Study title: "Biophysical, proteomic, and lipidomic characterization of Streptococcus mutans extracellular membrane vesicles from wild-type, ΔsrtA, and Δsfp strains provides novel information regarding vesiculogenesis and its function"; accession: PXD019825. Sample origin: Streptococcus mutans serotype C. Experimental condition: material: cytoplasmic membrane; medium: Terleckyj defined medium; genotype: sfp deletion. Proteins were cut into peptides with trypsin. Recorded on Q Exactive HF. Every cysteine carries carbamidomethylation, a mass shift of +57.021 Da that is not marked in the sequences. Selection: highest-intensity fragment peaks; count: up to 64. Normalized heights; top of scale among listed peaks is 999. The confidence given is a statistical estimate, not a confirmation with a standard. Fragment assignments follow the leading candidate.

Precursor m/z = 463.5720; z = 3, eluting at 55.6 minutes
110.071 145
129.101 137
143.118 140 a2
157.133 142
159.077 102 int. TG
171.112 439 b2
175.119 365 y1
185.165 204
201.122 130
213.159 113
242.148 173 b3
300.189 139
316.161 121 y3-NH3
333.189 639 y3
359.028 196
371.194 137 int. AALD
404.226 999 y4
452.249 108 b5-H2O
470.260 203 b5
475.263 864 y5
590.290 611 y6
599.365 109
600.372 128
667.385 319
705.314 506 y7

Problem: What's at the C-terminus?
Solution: Arginine, i.e. R.

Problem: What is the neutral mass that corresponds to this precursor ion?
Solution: 1387.694 Da, where the mass equals 3 times (m/z − 1.00728).

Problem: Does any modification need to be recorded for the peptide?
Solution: Negative.

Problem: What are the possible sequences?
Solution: VAALDLTDDAATGR
Match confidence: near certain, 99%

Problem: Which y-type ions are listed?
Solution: y1, y3, y4, y5, y6 and y7.

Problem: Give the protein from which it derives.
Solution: Chaperonin GroEL (groEL, Q8CWW6), residues 424 to 437.

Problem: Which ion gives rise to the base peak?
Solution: At m/z 404.226: y4, corresponding to the last 4 residues (ATGR), charge 1+.